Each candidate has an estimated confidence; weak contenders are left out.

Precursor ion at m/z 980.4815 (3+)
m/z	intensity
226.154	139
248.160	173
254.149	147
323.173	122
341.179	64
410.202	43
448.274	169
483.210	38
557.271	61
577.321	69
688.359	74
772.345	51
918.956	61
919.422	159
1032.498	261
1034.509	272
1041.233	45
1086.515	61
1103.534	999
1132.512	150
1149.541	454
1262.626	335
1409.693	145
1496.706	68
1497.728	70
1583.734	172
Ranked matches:
1) KPSENTDFLAPGVSSFIDSNQQESITK | 99%
Modified residues: none
Monoisotopic mass: 2938.4196 Da
Precursor mass error: +1.0 ppm
Bond coverage: 14 of 26
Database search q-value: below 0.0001
Precursor neutral mass: 2938.423 Da
Stretches of unproven order: K1-P2, S3-D7, P11-V13, S19-Q22, S24-I25, T26-K27
Assigned peaks:
b2 226.154
y2 248.160
internal-PGV 254.149
internal-PGVS 341.179
y4 448.274
y5 577.321
y6-NH3 688.359
b7 772.345
y17++ 918.956
b8 919.422
b9 1032.498
y9 1034.509
b10-NH3 1086.515
b10 1103.534
y10-NH3 1132.512
y10 1149.541
y11 1262.626
y12 1409.693
y13 1496.706
y14 1583.734

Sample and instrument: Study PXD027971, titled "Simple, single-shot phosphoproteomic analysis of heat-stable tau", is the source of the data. The study's record names Macaca mulatta and Rattus norvegicus. Conditions of this sample: material: dorsolateral prefrontal cortex; time: 7 years of age; age group: young; extract: heat-stable fraction, total lysate (unenriched). Digested with trypsin. Tandem mass spectra were obtained on Q Exactive.